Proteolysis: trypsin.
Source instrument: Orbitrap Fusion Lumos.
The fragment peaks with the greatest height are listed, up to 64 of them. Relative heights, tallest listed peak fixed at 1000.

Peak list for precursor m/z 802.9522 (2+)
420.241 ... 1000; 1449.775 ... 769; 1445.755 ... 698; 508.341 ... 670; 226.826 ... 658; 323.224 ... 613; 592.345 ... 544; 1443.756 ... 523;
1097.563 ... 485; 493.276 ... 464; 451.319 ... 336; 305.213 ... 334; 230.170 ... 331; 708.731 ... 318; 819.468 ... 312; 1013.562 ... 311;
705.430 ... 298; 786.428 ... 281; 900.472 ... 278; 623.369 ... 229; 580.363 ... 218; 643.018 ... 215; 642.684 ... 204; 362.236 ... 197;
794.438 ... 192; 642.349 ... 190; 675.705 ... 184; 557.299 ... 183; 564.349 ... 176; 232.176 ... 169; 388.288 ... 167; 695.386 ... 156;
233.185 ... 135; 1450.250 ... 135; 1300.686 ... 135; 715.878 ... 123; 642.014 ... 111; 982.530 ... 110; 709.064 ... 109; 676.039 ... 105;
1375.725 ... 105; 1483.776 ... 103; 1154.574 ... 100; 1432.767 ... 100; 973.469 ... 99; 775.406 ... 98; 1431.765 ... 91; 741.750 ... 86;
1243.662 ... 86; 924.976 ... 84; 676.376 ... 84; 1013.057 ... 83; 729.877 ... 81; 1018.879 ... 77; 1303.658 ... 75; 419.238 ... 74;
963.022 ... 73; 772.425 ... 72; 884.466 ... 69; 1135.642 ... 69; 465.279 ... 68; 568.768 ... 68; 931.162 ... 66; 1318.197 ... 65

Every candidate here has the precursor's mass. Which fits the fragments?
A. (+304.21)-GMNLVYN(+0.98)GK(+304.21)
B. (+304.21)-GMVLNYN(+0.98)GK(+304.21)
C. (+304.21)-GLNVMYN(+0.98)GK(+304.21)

B, which is (+304.21)-GMVLNYN(+0.98)GK(+304.21). Matched b and y ions: 11 for A, 15 for B and 10 for C.

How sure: 99%
What each peak is: 451.32 [y1], 508.34 [y2], 623.37 [y3], 786.43 [y4], 900.47 [y5], 1013.56 [y6], 1243.66 [y8], 362.24 [b1], 493.28 [b2], 592.35 [b3], 705.43 [b4], 819.47 [b5], 982.53 [b6], 1097.56 [b7], 1154.57 [b8], 465.28 [a2], 564.35 [a3], 794.44 [prec-17^2], 305.21 [whole tag]